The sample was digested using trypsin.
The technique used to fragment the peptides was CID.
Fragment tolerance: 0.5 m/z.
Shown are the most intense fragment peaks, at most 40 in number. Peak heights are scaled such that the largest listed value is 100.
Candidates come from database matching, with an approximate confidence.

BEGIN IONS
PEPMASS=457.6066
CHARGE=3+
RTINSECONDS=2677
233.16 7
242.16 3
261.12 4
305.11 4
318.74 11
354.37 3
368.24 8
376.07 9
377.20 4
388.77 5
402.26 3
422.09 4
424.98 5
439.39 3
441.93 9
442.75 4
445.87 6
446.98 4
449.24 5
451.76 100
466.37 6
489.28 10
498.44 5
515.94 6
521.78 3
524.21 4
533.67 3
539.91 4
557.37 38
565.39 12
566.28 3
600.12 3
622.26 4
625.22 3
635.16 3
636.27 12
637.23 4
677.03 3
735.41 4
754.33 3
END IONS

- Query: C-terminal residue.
  K (lysine).

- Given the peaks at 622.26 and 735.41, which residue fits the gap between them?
  The match is leucine or isoleucine (L/I): gap 113.15, residue mass 113.08.

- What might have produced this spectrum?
  LKPAPDIFIAASK
Confidence: 95%
Alternatives: n/a

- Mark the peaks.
  * 305.11 = y3
* 376.07 = y4
* 636.27 = y6
* 318.74 = y6++
* 565.39 = y11++
* 242.16 = b2
* 622.26 = b6
* 735.41 = b7
* 368.24 = b7++
* 441.93 = b8++
* 489.28 = y5 or b5-H2O
* 451.76 = parent-H2O+++
* 637.23 = y6 isotope

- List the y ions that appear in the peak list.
  y3, y4, y6 and y11.

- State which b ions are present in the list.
  b2, b6, b7 and b8.

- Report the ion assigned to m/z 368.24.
  At m/z 368.24 the ion is b7++, which denotes the first 7 residues (LKPAPDI), charge 2+.

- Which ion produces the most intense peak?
  Peak m/z 451.76 -> parent-H2O+++: the whole peptide after loss of water.